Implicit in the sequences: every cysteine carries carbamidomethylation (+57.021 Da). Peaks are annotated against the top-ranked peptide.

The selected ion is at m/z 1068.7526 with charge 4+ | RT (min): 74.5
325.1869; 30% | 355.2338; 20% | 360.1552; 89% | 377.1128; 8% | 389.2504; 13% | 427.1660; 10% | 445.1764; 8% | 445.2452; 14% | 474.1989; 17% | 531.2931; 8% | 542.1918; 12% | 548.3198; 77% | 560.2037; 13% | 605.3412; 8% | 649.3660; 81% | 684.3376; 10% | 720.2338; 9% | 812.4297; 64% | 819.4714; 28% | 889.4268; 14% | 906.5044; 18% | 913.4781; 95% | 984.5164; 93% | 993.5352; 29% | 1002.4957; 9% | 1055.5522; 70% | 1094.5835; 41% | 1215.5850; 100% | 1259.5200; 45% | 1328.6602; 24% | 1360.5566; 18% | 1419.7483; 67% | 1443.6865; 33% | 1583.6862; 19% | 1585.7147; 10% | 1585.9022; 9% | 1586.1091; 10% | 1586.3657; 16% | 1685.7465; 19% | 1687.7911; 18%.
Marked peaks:
548.3198,y4
649.3660,y5 +T
325.1869,y5++
812.4297,y6 +Y
913.4781,y7 +T
984.5164,y8 +A
1055.5522,y9 +A
1215.5850,y10 +C
1328.6602,y11 +I
1443.6865,y12 +D
355.2338,b3 +ILQ
1002.4957,b9
531.2931,y4-NH3
360.1552,internal-PFD
377.1128,internal-CES
474.1989,internal-NPFD
684.3376,internal-PLNPFD
Proposed peptide: ILQACESVTPNEDSHTLSYDPLNPFDICAATYTPIYR [0.90]
PTMs: only the fixed ones
Elemental formula: C188H283N47O63S2
Precursor mass error: -0.3 ppm
Intensity explained: 65%
Source protein: Coatomer subunit alpha (A0A5K4F234)
Measured neutral mass: 4270.981 Da
Stretches of unproven order: I1-Q3, A4-T9, P10-F25, P34-R37

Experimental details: Sample origin: Schistosoma mansoni. Sample conditions: material: esophageal fragment; time: adult, 45 days after mouse infection. The peptides come from proteins digested with trypsin.